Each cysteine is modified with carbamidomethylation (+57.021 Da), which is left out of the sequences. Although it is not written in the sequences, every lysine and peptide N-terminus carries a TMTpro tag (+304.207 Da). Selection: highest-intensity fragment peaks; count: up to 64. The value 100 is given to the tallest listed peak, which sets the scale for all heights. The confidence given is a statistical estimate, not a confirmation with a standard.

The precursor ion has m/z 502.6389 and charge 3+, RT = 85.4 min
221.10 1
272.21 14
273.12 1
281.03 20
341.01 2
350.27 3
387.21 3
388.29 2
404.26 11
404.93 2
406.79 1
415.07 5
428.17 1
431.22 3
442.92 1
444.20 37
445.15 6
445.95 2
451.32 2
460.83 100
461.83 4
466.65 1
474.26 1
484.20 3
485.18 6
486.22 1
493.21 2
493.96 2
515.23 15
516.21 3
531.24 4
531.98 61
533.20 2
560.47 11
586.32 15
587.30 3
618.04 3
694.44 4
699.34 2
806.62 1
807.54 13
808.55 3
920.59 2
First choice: YLLLLAAGDPR (prob. 0.99)
Molecular formula: C64[13C]7H117N15[15N]2O18; Monoisotopic mass: 1504.8938 Da; Error: +0.7 ppm; Share of listed intensity explained: 81%; Protein match: Proteasome adapter and scaffold protein ECM29 (ECPAS, Q5VYK3); Protein's organism: Homo sapiens; Neutral mass: 1504.895 Da; Stretches of unproven order: Y1-L3, P10-R11
Labelled peaks:
| m/z | ion |
|---|---|
| 460.83 | b(5)(2+) |
| 531.98 | b(7)(2+) |
| 444.20 | y(4) |
| 515.23 | y(5) |
| 586.32 | y(6) |
| 272.21 | y(2) |
| 807.54 | b(4) |
| 560.47 | b(8)(2+) |
| 404.26 | b(4)(2+) |
| 445.15 | y(4)+i |
| 694.44 | b(3) |
| 387.21 | y(3) |
| 350.27 | y(7)(2+) |
| 587.30 | y(6)+i |
| 516.21 | y(5)+i |
| 618.04 | b(9)(2+) |
| 808.55 | b(4)+i |
| 699.34 | y(7) |
| 920.59 | b(5) |

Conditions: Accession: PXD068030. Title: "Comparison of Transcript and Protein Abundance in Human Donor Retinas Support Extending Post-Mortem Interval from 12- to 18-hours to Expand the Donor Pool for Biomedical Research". Sample from Homo sapiens. Sample conditions: material: retina (macular punch inferior to fovea); mixed in multiplex: post-mortem interval 12 h and 18 h, 7 donors; fraction: high pH fraction 34% acetonitrile. The proteins were cleaved with trypsin. Recorded with CID fragmentation (instrument: Orbitrap Eclipse). Fragment masses are of low resolution, good to about 0.5 m/z.